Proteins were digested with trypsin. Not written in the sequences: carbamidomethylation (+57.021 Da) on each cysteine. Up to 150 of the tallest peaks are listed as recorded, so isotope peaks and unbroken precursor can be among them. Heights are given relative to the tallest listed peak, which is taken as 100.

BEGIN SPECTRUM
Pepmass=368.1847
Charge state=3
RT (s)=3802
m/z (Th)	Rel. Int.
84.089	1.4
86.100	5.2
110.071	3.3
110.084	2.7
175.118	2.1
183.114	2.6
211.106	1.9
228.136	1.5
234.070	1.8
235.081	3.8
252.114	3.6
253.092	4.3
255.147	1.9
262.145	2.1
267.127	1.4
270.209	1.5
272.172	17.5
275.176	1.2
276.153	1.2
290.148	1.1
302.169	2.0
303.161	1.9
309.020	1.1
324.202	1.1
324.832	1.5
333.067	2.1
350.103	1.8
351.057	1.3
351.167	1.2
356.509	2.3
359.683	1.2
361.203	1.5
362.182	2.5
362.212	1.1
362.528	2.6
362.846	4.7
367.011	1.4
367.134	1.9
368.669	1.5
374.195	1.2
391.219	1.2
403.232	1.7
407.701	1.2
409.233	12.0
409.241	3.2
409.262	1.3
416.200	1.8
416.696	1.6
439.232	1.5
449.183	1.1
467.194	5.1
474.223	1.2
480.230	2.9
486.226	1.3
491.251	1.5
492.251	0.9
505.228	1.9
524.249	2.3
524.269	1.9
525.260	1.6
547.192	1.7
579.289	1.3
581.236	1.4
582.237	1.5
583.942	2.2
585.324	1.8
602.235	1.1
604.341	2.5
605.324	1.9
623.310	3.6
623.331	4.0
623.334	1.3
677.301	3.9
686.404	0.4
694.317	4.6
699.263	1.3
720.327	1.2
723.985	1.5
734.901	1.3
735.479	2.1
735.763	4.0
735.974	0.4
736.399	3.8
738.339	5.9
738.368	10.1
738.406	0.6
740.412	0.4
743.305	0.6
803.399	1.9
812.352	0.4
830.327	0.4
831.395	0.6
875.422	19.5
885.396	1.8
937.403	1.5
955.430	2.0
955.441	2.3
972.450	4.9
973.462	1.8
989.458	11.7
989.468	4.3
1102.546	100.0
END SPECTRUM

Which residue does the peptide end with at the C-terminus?
Arginine, i.e. R.

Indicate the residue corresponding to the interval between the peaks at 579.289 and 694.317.
The gap is 115.028, which matches aspartate (D), residue mass 115.027.

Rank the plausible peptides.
{"LNHDVDHPR": "secure"}

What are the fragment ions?
110.071 immonium H; 175.118 y1; 211.106 b2-NH3; 228.136 b2; 255.147 y2-NH3; 272.172 y2; 290.148 b5²⁺; 303.161 y5-H2O²⁺; 362.182 precursor-H2O³⁺; 367.134 internal NHD; 391.219 y3-H2O; 409.233 y3; 416.200 b7²⁺; 480.230 b4; 486.226 y8-H2O²⁺; 524.249 y4; 579.289 b5; 605.324 y5-H2O; 623.331 y5; 677.301 b6-NH3; 694.317 b6; 738.339 y6; 875.422 y7; 989.458 y8; 1102.546 precursor

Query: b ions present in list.
b2, b4, b5, b6 and b7.

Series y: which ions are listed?
y1, y2, y3, y4, y5, y6, y7 and y8.